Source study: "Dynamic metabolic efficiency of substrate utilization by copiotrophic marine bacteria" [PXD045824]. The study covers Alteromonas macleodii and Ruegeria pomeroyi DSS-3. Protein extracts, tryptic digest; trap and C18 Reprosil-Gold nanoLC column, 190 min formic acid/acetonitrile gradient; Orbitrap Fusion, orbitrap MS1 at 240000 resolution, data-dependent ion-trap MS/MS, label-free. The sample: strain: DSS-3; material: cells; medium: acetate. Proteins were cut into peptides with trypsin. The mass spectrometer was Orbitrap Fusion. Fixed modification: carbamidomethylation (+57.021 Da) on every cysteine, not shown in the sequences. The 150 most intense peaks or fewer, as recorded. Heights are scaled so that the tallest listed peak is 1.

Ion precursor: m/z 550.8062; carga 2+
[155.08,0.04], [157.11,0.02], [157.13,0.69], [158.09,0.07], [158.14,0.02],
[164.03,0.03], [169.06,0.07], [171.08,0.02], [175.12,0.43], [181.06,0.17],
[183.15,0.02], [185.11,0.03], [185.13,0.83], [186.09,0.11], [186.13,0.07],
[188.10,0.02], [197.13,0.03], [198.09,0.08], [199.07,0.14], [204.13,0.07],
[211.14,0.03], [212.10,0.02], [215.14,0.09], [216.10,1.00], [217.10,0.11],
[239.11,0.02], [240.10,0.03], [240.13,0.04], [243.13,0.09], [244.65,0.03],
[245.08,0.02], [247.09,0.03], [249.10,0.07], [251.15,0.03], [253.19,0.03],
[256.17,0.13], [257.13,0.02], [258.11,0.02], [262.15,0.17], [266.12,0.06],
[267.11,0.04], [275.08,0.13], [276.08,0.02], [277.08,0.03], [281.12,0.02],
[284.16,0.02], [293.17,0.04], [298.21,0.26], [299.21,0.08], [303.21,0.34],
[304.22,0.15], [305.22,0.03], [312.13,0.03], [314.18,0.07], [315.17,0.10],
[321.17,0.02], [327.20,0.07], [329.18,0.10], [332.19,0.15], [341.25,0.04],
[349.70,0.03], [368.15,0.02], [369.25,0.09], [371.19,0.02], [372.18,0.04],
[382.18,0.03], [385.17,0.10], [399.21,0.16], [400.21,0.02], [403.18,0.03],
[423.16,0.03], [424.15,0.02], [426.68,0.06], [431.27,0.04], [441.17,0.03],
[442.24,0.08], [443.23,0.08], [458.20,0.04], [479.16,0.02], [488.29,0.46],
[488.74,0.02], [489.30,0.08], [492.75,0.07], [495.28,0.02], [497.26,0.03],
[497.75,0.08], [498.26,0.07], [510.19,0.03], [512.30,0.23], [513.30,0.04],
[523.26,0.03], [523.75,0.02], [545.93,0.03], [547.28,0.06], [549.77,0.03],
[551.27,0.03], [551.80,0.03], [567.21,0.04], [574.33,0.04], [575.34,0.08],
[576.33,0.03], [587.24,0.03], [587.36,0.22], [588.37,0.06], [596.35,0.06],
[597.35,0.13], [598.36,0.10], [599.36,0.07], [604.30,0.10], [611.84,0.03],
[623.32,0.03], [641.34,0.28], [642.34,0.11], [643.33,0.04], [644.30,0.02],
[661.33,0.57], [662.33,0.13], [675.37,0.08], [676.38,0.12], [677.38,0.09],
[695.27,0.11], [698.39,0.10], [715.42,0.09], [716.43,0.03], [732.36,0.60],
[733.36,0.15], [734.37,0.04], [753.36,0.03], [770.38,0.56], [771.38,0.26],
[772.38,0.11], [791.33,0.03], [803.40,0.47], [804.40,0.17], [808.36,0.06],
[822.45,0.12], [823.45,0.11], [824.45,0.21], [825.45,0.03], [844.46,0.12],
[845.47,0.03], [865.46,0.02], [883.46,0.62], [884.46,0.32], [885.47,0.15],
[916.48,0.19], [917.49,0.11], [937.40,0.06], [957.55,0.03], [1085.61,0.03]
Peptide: AILAAGGSQQGK
Estimated probability: 99%
Next best: -
Mods: none; Species: Ruegeria pomeroyi
Marked peaks: 204.13 is y2; 332.19 is y3; 547.28 is y5; 604.30 is y6; 661.33 is y7; 732.36 is y8; 803.40 is y9; 916.48 is y10; 185.13 is b2; 298.21 is b3; 369.25 is b4; 314.18 is y3-H2O; 315.17 is y3-NH3; 442.24 is y4-H2O; 443.23 is y4-NH3; 644.30 is y7-NH3; 157.13 is a2; 341.25 is a4; 186.09 is internal AGG; 256.17 is internal LAA; 158.14 is a2 isotope; 186.13 is b2 isotope; 662.33 is y7 isotope; 733.36 is y8 isotope; 734.37 is y8 2nd isotope; 804.40 is y9 isotope; 917.49 is y10 isotope